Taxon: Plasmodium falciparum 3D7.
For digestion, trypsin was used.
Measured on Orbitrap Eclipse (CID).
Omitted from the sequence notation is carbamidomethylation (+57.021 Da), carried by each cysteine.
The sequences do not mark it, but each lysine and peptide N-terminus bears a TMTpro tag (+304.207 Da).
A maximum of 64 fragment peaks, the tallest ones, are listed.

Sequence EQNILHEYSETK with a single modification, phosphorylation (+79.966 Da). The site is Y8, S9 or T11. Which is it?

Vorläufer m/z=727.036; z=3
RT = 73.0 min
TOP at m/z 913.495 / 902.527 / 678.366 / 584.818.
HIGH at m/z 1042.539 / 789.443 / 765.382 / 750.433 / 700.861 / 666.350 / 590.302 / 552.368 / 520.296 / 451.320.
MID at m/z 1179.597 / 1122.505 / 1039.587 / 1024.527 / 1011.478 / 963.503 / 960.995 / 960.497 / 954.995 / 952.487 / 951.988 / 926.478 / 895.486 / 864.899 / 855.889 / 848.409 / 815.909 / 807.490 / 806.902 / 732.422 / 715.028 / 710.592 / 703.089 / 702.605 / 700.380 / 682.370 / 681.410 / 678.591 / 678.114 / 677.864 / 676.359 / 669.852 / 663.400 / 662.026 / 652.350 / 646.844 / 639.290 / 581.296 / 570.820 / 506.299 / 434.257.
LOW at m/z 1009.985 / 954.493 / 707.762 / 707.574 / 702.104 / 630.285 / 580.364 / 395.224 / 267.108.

The modification must be on S9, not on Y8, to fit b8++ at 666.350 and y4 at 848.409. Compatible with y2 at 552.368 and y3 at 681.410: S9. Not compatible: T11. The modification resides on S9; written in full, EQNILHEYS(ph)ETK.

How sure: 99%
Marked peaks:
267.11,int. HE
434.26,b1
451.32,y1
520.30,b6++
552.37,y2
584.82,b7++
590.30,y7-H3PO4++
630.29,y7-H2O++
639.29,y7++
646.84,y8-H3PO4++
663.40,y3-H2O
666.35,b8++
676.36,b3
681.41,y3
700.86,b9-H3PO4++
750.43,y4-H3PO4
765.38,b10-H3PO4++
789.44,b4
815.91,b11-H3PO4++
848.41,y4
855.89,b11-H2O++
864.90,b11++
902.53,b5
913.50,y5-H3PO4
1011.48,y5
1039.59,b6
1042.54,y6-H3PO4
1122.51,y6-H2O
1179.60,y7-H3PO4